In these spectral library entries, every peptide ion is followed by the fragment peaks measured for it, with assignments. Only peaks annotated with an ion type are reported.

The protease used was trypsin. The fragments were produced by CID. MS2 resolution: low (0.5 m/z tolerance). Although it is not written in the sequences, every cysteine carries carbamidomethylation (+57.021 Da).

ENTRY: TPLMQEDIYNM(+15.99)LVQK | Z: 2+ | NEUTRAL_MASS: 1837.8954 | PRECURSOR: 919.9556
374.1 ... 37 (y3)
571.0 ... 30 (b5)
700.1 ... 28 (b6)
748.1 ... 86 (y6)
749.2 ... 45 (y6 13C)
815.2 ... 39 (b7)
816.1 ... 26 (b7 13C)
911.2 ... 100 (y7)
912.1 ... 57 (y7 13C)
928.1 ... 27 (b8)
1024.1 ... 38 (y8)
1025.1 ... 32 (y8 13C)
1091.1 ... 35 (b9)
1139.2 ... 80 (y9)
1268.2 ... 73 (y10)
1269.1 ... 59 (y10 13C)
1396.2 ... 42 (y11)
1397.3 ... 42 (y11 13C)
How sure: very high

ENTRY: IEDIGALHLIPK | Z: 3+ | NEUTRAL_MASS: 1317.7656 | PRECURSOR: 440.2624
215.1 ... 28 (a2)
243.1 ... 31 (b2)
424.9 ... 41 (y8^2)
481.3 ... 25 (y9^2)
603.4 ... 100 (y11^2)
607.4 ... 7 (y5)
How sure: very high

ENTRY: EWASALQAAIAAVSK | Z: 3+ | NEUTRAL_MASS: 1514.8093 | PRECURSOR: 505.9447
234.0 ... 19 (y2)
330.2 ... 13 (y7^2)
333.1 ... 21 (y3)
365.8 ... 27 (y8^2)
369.0 ... 33 (b3-H2O)
393.8 ... 42 (b7^2)
404.1 ... 60 (y4)
405.1 ... 13 (y4 13C)
420.2 ... 38 (b8-H2O^2)
429.2 ... 91 (b8^2)
464.7 ... 84 (b9^2)
475.1 ... 69 (y5)
476.1 ... 17 (y5 13C)
486.0 ... 25 (y10^2)
521.3 ... 63 (b10^2)
556.8 ... 60 (b11^2)
565.2 ... 72 (y12^2)
588.2 ... 100 (y6)
589.1 ... 37 (y6 13C)
600.6 ... 39 (y13^2)
642.2 ... 24 (y7-NH3 or b13^2)
659.1 ... 42 (y7)
660.1 ... 14 (y7 13C)
730.2 ... 39 (y8)
731.2 ... 14 (y8 13C)
How sure: very high